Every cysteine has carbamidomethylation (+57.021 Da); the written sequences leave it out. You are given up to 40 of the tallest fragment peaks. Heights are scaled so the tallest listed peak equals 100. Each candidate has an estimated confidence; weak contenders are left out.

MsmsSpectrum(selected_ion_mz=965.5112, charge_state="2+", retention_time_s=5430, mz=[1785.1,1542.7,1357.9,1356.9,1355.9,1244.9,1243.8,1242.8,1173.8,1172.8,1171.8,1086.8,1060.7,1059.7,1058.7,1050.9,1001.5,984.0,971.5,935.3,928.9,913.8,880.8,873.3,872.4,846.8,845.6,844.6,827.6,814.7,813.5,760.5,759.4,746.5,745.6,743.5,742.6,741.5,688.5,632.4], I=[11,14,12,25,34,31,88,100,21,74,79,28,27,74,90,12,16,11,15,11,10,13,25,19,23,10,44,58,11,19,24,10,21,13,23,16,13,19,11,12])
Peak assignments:
m/z 632.4: y5
m/z 745.6: y6
m/z 844.6: y7
m/z 1058.7: y9
m/z 1171.8: y10
m/z 1242.8: y11
m/z 1355.9: y12
m/z 880.8: y15++
m/z 688.5: b6
m/z 759.4: b7
m/z 872.4: b8
m/z 971.5: b9
m/z 1542.7: b14
m/z 827.6: y7-NH3
m/z 741.5: b7-H2O
m/z 746.5: y6 isotope
m/z 760.5: b7 isotope
m/z 1059.7: y9 isotope
m/z 1172.8: y10 isotope
m/z 1243.8: y11 isotope
m/z 1356.9: y12 isotope
Peptide: GLCDELALVDVLEDKLK
Assignment confidence: firm
PTMs: only the fixed ones; Theoretical neutral mass: 1929.0129 Da; Intensity explained: 70%; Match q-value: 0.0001; Species: Gallus gallus

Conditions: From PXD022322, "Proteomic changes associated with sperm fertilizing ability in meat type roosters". Sample from Gallus gallus. Experimental condition: material: spermatozoa. Digestion was done with trypsin. Analysis was carried out on LTQ Orbitrap Velos. Fragment masses are of low resolution, good to about 0.5 m/z.